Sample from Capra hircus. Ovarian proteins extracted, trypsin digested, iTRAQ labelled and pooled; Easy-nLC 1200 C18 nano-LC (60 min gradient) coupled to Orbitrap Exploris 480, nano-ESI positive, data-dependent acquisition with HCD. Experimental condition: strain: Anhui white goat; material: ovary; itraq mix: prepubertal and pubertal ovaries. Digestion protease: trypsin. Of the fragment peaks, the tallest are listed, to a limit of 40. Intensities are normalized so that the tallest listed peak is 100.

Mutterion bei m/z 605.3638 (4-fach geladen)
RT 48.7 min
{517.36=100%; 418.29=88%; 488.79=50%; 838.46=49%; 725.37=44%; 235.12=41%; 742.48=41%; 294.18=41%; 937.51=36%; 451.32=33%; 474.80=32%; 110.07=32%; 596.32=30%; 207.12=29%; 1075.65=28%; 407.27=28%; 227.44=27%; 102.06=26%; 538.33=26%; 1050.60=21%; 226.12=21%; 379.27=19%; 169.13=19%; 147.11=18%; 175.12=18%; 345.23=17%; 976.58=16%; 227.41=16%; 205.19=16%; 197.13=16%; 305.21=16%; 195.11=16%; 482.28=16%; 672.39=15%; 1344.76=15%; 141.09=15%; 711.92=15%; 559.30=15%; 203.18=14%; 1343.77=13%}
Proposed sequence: [+304.2054]-LVPQPHVPPVIVLENHGLR
Certainty: almost certain
Competing matches: n/a
PTMs: an iTRAQ 8-plex tag on the N-terminus
Formula: C105[13C]7H184N31[15N]O27
Calculated monoisotopic mass: 2417.4214 Da
Matched intensity: 80%
Bonds covered: 13 of 18
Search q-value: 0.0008
From protein: ER membrane protein complex subunit 9 (EMC9, A0A452EQK4)
Protein positions: 121-139
Taxon: Capra hircus
Observed mass: 2417.426 Da
Identified fragments:
175.12	y1
345.23	y3
482.28	y4
596.32	y5
725.37	y6
838.46	y7
937.51	y8
1050.60	y9
1343.77	y12
672.39	y12++
418.29	b1
517.36	b2
742.48	b4
976.58	b6
488.79	b6++
1075.65	b7
538.33	b7++
169.13	VP-CO internal
195.11	PP internal
197.13	VP internal
207.12	PH-CO internal
226.12	PQ internal
235.12	PH internal
294.18	VPP internal
407.27	PPVI internal
559.30	PQPHV internal
102.06	imm(E)
110.07	imm(H)
305.21	tag ion